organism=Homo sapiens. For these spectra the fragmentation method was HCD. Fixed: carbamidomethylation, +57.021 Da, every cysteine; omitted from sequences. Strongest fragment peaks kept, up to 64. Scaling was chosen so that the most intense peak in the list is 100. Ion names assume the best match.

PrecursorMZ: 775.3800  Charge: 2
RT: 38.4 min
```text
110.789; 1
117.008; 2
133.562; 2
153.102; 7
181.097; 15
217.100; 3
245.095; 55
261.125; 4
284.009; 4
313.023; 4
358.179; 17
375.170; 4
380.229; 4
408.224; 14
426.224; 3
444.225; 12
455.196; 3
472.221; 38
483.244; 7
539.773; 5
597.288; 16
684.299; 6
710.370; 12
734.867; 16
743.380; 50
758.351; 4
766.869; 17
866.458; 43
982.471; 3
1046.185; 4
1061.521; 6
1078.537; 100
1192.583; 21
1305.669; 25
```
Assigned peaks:
ion	m/z
y10	1078.537
b2	245.095
precursor-CH4SO++	743.380
y8	866.458
b4	472.221
y12	1305.669
y11	1192.583
b3	358.179
precursor-NH3++	766.869
y5	597.288
b2-CH4SO	181.097
b4-CH4SO	408.224
y6	710.370
a4	444.225
y4	483.244
b6	684.299
y10-NH3	1061.521
y10++	539.773
internal-M(ox)L	261.125
internal-M(ox)LN	375.170
b4-NH3	455.196
y3	426.224
a2	217.100
First choice: PM(ox)LNPDGVINGNHR
Reliability: secure
Alternative assignments: none in contention
Modified residues: oxidation on M2 | Formula: C64H104N22O21S | Calculated monoisotopic mass: 1548.7467 Da | Mass error: -0.8 ppm | Matched intensity: 90% | Bonds covered: 8 of 13 | Precursor neutral mass: 1548.745 Da | Residues the ladder does not order: P1-M2, P5-D6, G7-V8, N12-R14